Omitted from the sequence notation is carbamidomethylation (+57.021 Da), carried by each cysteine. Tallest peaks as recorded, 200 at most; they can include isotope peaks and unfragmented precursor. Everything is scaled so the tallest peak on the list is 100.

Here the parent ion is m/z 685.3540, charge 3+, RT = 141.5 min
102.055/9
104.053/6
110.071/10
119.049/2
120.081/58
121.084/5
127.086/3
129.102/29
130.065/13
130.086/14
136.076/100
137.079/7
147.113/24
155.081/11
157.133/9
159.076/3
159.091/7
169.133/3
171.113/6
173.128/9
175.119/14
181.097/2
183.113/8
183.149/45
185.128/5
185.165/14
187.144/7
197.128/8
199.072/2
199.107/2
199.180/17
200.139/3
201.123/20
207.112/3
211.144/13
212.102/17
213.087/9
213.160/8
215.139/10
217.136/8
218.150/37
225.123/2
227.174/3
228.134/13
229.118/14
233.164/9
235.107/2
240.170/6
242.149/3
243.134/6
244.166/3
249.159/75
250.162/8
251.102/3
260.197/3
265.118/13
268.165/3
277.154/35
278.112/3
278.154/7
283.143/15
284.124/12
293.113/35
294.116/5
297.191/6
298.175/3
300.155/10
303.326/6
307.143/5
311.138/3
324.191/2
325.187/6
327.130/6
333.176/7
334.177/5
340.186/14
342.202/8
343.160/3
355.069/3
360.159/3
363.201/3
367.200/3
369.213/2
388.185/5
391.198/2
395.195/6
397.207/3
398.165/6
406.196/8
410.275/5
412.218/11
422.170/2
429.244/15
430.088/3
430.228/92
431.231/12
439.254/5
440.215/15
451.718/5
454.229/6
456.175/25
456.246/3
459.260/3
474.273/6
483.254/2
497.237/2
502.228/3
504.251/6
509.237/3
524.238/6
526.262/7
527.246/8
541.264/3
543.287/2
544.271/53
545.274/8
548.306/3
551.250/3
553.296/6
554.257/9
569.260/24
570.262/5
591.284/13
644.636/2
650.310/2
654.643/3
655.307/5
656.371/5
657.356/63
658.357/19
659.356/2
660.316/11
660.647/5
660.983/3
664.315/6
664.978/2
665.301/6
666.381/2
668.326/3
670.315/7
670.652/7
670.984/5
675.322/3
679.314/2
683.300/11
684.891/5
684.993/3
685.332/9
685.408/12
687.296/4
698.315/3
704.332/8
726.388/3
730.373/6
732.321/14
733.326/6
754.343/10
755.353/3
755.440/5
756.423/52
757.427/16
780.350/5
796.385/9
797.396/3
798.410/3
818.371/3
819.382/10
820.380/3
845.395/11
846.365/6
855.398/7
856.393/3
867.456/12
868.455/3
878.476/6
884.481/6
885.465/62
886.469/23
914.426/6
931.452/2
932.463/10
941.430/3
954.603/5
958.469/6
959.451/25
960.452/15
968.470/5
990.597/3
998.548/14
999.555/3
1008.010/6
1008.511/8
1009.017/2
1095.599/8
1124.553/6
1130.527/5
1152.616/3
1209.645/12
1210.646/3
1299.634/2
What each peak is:
- 102.055: E immonium
- 127.086: int GP-CO
- 129.102: y1-H2O
- 130.086: y1-NH3
- 136.076: Y immonium
- 137.079: Y immonium M+1
- 147.113: y1
- 155.081: int GP
- 171.113: int LG
- 183.149: int PI-CO
- 185.165: int VI-CO
- 200.139: y2-H2O
- 201.123: y2-NH3
- 211.144: int PI
- 212.102: int NP
- 213.087: int PN(+0.98)
- 213.160: int VI
- 215.139: int IE-CO
- 218.150: y2
- 225.123: int IE-H2O
- 228.134: int IN
- 229.118: int EV
- 243.134: int IE
- 249.159: a2
- 250.162: a2 M+1
- 265.118: int YE-CO
- 268.165: int GPI
- 277.154: b2
- 278.154: b2 M+1
- 284.124: int PN(+0.98)A
- 293.113: int YE
- 294.116: int YE M+1
- 324.191: int IEV-H2O
- 325.187: int INP
- 327.130: int NPN(+0.98)
- 333.176: y3
- 334.177: int YLG
- 340.186: int PIE
- 342.202: int IEV
- 388.185: int IYE-H2O
- 391.198: int YLGG
- 397.207: int GPIE
- 398.165: int NPN(+0.98)A
- 406.196: int IYE
- 412.218: a3
- 430.228: y4
- 431.231: y4 M+1
- 439.254: int PIEV
- 440.215: b3
- 456.175: int YEY
- 456.246: int EVIN
- 527.246: y5-NH3
- 541.264: a4
- 544.271: y5
- 545.274: y5 M+1
- 548.306: y10^2
- 551.250: b4-H2O
- 569.260: b4
- 570.262: b4 M+1
- 657.356: y6
- 658.357: y6 M+1
- 659.356: y6 M+2
- 666.381: int PIEVIN
- 704.332: a5
- 732.321: b5
- 733.326: b5 M+1
- 756.423: y7
- 757.427: y7 M+1
- 867.456: y8-H2O
- 868.455: y8-H2O M+1
- 885.465: y8
- 886.469: y8 M+1
- 931.452: a8
- 941.430: b8-H2O
- 959.451: b8
- 960.452: b8 M+1
- 998.548: y9
- 999.555: y9 M+1
- 1095.599: y10
- 1152.616: y11
- 1209.645: y12
- 1210.646: y12 M+1
ID: YIYEYLGGPIEVINPN(+0.98)AK [98%]
Calculated monoisotopic mass: 2053.0408 Da
Matched intensity: 65%
Bond coverage: 16 of 17

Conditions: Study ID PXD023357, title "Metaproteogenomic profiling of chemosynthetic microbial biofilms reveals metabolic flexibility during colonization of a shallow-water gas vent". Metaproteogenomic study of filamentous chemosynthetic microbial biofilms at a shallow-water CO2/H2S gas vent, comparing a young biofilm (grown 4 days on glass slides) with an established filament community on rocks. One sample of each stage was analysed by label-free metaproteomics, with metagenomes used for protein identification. Recorded for this sample: organism: microbial mat metagenome (Epsilon- and Gammaproteobacteria); material: filamentous microbial biofilm; setting: shallow-water marine gas vent, about 3 m depth; extract: total protein, Laemmli buffer and urea, in-gel trypsin digest; method: label-free nanoLC-MS/MS, C18, Q Exactive HF, data-dependent acquisition. Digestion enzyme: trypsin.